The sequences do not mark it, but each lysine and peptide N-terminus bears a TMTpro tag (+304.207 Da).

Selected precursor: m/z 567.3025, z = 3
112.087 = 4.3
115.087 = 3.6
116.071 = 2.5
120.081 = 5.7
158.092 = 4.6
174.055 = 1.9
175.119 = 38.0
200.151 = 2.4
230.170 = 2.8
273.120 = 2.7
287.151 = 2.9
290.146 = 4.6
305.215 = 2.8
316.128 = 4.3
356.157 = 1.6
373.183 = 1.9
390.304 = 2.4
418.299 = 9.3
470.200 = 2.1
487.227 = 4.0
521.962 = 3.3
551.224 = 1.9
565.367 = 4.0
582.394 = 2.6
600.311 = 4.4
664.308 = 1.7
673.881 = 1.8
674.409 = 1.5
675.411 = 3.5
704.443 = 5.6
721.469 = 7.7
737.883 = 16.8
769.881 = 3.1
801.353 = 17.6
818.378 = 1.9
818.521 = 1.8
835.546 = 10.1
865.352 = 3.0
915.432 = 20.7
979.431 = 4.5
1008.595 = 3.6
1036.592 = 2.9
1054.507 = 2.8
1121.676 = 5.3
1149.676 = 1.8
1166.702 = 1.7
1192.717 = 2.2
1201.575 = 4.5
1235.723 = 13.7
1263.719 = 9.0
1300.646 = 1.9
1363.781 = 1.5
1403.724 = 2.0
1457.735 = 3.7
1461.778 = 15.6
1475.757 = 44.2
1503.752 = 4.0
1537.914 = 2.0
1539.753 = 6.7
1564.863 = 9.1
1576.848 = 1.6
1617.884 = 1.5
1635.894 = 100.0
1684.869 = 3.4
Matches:
#1 LFRPW(+31.99)LNM(+15.99)DR	0.90
Monoisotopic mass: 1698.8837 Da; Error: +1.2 ppm; Bond coverage: 9 of 9; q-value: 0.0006
Fragment annotation: 112.087: Imm-R-NH3; 120.081: Imm-F; 158.092: y1-NH3; 175.119: y1; 273.120: y2-NH3; 290.146: y2; 305.215: cleaved tag; 373.183: y3-CH4SO; 390.304: a1; 418.299: b1; 487.227: y4-CH4SO; 551.224: y4; 565.367: b2; 600.311: y5-CH4SO; 664.308: y5; 704.443: b3-NH3; 721.469: b3; 818.378: y6-CH4SO; 818.521: b4; 865.352: y6-NH3; 915.432: y7-CH4SO; 979.431: y7; 1008.595: a5; 1036.592: b5; 1121.676: a6; 1149.676: b6; 1235.723: a7; 1263.719: b7; 1461.778: b9-CH4SO

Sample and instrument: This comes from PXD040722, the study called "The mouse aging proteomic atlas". The sample was prepared from Mus musculus. Sample conditions: strain: C57BL/6J; genotype: wild type; mixed in run: ages 6, 15, 24 and 30 months. The enzyme used for digestion was trypsin. Instrument of acquisition: Orbitrap Fusion Lumos.